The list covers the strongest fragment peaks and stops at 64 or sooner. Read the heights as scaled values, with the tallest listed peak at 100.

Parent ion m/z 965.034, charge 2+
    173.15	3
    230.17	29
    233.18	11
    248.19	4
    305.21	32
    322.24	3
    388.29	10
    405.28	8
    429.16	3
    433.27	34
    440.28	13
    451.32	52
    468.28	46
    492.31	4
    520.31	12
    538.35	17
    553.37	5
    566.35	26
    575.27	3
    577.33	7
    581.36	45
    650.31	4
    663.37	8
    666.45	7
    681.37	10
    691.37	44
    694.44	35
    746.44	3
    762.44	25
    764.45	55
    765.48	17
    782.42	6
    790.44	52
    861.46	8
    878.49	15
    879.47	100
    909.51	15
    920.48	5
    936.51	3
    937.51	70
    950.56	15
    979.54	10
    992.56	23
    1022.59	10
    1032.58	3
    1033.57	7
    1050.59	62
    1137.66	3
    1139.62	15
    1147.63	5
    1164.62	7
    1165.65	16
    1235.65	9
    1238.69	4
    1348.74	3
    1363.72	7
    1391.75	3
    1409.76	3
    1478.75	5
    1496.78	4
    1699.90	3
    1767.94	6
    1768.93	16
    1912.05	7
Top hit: [+304.2071]-QSGNVFLPTDDK[+304.2071] (confidence 0.99)
Elemental formula: C73[13C]14H139N17[15N]4O27 | Calculated monoisotopic mass: 1928.0500 Da | Bonds covered: 11 of 11 | Cleavage: one end was not made by the enzyme | Order not fixed by the main ion series: none
Identified fragments: whole tag (305.21) | a1 (405.28) | PTDD internal (429.16) | b1 (433.27) | y1 (451.32) | a2 (492.31) | b2 (520.31) | y2 (566.35) | b3 (577.33) | a4 (663.37) | y3 (681.37) | b4 (691.37) | a5 (762.44) | y4 (782.42) | b5 (790.44) | y5-H2O (861.46) | y5 (879.47) | a6 (909.51) | b6-NH3 (920.48) | b6 (937.51) | y6 (992.56) | a7 (1022.59) | b7-H2O (1032.58) | b7 (1050.59) | y7 (1139.62) | y8 (1238.69) | b10 (1363.72) | y10-H2O (1391.75) | y10 (1409.76) | b11 (1478.75) | y11 (1496.78)

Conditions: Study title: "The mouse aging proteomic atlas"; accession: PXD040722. The biological material was derived from Mus musculus. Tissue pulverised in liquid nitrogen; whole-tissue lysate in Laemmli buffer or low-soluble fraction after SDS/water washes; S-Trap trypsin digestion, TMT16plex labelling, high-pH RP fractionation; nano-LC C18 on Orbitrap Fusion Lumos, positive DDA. Recorded for this sample: strain: C57BL/6J; genotype: wild type; mixed in run: ages 6, 15, 24 and 30 months. Enzyme: trypsin. Acquisition was done on Orbitrap Fusion Lumos.